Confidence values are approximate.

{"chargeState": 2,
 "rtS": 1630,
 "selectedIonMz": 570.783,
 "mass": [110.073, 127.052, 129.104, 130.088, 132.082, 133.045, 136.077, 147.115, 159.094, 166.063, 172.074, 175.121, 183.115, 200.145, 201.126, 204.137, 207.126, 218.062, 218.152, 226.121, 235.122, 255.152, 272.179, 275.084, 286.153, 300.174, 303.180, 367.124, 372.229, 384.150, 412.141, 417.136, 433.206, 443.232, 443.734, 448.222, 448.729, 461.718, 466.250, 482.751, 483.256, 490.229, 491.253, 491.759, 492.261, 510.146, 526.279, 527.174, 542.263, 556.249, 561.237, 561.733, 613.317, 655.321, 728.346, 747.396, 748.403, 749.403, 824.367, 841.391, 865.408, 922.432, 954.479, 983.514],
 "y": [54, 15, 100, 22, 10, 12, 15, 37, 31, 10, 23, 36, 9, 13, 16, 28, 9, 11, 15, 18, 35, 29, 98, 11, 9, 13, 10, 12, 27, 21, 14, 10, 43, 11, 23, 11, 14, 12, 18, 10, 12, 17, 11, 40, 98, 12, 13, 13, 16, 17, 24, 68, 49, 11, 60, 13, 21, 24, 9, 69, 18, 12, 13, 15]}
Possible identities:
  WIADEHQNK - secure
Modified residues: none
Elemental formula: C50H73N15O16
Intensity explained: 30%
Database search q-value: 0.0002
Source protein: Ribosomal RNA small subunit methyltransferase E (RAK27_05045, A0AAW9JQZ2)
Protein positions: 66-74
Taxon: Carnobacterium maltaromaticum
Observed mass: 1139.551 Da
Order not shown by the fragments: A3-D4, H6-N8
Peaks accounted for: 110.073 [imm. H], 129.104 [y1-H2O], 130.088 [y1-NH3], 147.115 [y1], 159.094 [imm. W], 272.179 [a2], 300.174 [b2], 526.279 [y4], 655.321 [y5], 824.367 [y7-NH3], 841.391 [y7], 954.479 [y8]
Likely also present: C[+57.0215]GGHDFYQR/2 at m/z 570.25, with 175.121 [y1], 218.062 [b2], 275.084 [b3], 303.180 [y2], 466.250 [y3], 527.174 [b5], 613.317 [y4], 728.346 [y5], 865.408 [y6], 922.432 [y7]

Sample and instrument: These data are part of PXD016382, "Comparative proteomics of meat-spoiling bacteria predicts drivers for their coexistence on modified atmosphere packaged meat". The sample: material: bacterial cells; medium: meat simulation medium; time: exponential growth phase. Enzymatic digestion was performed using trypsin. Which instrument and fragmentation? Q Exactive HF-X and HCD.